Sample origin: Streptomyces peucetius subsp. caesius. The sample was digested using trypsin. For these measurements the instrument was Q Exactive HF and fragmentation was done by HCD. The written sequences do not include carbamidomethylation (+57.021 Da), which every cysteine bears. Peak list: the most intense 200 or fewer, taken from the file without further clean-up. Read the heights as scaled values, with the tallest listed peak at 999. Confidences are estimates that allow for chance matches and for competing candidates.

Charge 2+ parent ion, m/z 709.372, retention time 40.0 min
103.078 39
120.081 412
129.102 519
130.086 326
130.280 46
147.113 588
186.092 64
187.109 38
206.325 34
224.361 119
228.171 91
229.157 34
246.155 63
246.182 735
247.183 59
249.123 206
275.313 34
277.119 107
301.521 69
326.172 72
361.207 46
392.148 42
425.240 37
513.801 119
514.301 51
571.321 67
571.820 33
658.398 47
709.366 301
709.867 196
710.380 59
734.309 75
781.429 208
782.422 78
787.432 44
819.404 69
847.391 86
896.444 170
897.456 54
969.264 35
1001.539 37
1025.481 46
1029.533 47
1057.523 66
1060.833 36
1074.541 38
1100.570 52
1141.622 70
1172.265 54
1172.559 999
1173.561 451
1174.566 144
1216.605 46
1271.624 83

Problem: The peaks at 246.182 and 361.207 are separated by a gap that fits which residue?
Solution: Observed 115.025, residue mass 115.027, matched to aspartate (D).

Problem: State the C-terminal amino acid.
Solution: That is lysine (K).

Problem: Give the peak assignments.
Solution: y1 +K (147.11), y2 +V (246.18), y3 +D (361.21), y9^2 (513.80), y10 +N[+0.9840] (1141.62), y10^2 (571.32), b2 +FE (277.12), b3 +N[+0.9840] (392.15), b6 +GER (734.31), b7 +L (847.39), b9 +PL (1057.52), b10 +D (1172.56), b11 +V (1271.62), y1-H2O (129.10), y1-NH3 (130.09), y2-H2O (228.17), y2-NH3 (229.16), a2 (249.12), a7 (819.40), a9 (1029.53), precursor^2 (709.37), internal-PLD (326.17), internal-PLDV (425.24), F immonium (120.08), y2 M+1 (247.18), y9^2 M+1 (514.30), y10^2 M+1 (571.82), precursor^2 M+1 (709.87), b10 M+1 (1173.56), b10 M+2 (1174.57)

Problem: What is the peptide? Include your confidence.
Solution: {"FEN[+0.9840]GERLPLDVK": "99%"}